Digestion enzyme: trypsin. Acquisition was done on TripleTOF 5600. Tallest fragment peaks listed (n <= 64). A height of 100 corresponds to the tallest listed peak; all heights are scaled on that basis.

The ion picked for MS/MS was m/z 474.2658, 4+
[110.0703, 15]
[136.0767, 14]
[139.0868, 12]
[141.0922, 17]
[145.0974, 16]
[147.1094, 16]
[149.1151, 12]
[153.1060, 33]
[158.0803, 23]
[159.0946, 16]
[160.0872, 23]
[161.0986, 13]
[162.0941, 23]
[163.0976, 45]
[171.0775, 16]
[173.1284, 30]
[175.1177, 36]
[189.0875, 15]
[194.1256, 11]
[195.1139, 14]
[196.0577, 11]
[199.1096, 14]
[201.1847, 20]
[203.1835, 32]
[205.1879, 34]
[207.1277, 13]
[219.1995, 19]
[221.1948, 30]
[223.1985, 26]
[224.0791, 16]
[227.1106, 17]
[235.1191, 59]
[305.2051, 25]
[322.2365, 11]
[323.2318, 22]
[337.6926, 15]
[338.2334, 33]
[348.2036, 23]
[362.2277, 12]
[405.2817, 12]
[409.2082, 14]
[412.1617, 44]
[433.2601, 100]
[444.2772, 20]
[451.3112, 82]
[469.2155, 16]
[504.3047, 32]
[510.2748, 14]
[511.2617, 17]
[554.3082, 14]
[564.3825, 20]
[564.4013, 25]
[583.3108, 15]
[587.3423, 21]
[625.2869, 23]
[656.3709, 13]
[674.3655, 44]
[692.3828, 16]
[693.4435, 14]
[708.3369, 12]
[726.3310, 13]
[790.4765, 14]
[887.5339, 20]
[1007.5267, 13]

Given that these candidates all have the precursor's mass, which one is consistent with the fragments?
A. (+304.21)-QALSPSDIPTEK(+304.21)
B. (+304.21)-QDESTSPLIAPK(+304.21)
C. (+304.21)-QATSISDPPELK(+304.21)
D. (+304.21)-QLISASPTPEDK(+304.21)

Answer: C

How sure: probable
Labelled peaks:
a1 405.2817
b1 433.2601
y5++ 444.2772
y1 451.3112
b2 504.3047
y2 564.4013
b3-H2O 587.3423
b4-H2O 674.3655
b4 692.3828
y3 693.4435
y5 887.5339
b7 1007.5267